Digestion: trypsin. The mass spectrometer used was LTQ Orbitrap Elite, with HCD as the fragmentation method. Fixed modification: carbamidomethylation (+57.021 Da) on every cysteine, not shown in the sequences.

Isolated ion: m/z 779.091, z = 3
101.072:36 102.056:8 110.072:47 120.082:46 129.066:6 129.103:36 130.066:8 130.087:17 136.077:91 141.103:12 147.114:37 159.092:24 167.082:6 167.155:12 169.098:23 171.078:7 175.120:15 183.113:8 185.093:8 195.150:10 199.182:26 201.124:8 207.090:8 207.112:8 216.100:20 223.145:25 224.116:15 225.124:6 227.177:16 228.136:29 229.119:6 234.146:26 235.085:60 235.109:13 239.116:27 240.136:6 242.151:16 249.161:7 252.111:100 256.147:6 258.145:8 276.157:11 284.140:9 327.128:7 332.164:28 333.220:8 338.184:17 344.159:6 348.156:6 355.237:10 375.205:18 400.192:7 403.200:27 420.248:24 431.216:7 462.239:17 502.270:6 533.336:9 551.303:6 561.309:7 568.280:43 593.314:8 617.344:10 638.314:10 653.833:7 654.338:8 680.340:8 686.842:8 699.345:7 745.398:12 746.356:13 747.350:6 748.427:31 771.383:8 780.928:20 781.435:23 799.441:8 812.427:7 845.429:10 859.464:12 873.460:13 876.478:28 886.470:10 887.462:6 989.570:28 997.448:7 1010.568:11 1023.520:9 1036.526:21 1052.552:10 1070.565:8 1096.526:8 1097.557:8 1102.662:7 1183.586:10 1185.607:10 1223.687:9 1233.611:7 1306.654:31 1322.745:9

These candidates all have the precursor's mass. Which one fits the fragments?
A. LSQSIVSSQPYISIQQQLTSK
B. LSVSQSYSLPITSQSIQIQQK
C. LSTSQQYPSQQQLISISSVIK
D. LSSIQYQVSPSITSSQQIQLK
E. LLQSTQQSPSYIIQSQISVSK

Answer: E

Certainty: 0.99
Peak assignments: immonium Q 101.072 | y1-H2O 129.103 | y1-NH3 130.087 | immonium Y 136.077 | y1 147.114 | a2 199.182 | b2 227.177 | y2 234.146 | y3 333.220 | internal-QQS 344.159 | internal-PSY 348.156 | b3 355.237 | y4 420.248 | y5 533.336 | y7 748.427 | b7-H2O 781.435 | b7 799.441 | y8-NH3 859.464 | y8 876.478 | b8 886.470 | y9 989.570 | b10-H2O 1052.552 | b10 1070.565 | y10 1102.662 | b11 1233.611